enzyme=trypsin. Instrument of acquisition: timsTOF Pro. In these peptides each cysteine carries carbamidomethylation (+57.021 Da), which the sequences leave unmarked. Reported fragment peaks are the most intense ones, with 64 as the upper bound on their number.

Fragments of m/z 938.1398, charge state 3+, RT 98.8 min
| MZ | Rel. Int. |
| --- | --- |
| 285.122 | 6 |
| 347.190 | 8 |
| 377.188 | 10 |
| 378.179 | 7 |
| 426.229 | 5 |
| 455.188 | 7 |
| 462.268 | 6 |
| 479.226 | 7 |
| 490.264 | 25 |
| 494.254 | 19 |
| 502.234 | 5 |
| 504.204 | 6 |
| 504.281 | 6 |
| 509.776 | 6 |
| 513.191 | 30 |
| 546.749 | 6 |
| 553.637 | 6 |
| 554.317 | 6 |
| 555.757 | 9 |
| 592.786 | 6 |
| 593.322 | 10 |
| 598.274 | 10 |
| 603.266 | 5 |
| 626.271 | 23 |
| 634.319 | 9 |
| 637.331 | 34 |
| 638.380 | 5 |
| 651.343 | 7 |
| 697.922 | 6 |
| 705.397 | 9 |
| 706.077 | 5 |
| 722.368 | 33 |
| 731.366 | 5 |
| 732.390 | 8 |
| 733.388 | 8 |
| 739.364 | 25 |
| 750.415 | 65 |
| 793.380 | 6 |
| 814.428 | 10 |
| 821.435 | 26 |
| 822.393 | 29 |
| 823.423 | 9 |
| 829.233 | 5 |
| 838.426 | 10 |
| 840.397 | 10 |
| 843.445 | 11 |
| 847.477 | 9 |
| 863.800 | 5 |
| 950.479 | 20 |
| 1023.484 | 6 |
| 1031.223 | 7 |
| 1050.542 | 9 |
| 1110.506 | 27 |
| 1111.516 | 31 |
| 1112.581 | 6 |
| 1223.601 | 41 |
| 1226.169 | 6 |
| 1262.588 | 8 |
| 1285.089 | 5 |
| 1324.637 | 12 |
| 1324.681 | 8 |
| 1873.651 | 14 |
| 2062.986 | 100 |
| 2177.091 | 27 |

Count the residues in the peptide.
24 residues long.

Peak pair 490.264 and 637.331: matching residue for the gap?
Delta = 147.067; match: phenylalanine (F) (residue mass 147.068).

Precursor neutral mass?
Multiplying (m/z − 1.00728) by 3 gives a neutral mass of 2811.398 Da.

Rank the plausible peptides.
YVNIFLPGNDEILTLCEVEVFAEK
Conf.: secure, 99%

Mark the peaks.
ion	m/z
y3	347.190
a4	462.268
b4	490.264
y4	494.254
int. LCEV	502.234
int. PGNDE	513.191
y9-H2O++	546.749
y9++	555.757
y5	593.322
int. PGNDEI	626.271
b5	637.331
y6	722.368
b6-NH3	733.388
b6	750.415
y7	821.435
y8	950.479
y18-NH3++	1023.484
y9	1110.506
y9 13C	1111.516
y10	1223.601
b11	1262.588
y11	1324.637
y18	2062.986

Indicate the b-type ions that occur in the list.
b4, b5, b6 and b11.

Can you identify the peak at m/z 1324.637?
Assignment for m/z 1324.637: y11, i.e. the last 11 residues (TLCEVEVFAEK), charge 1+.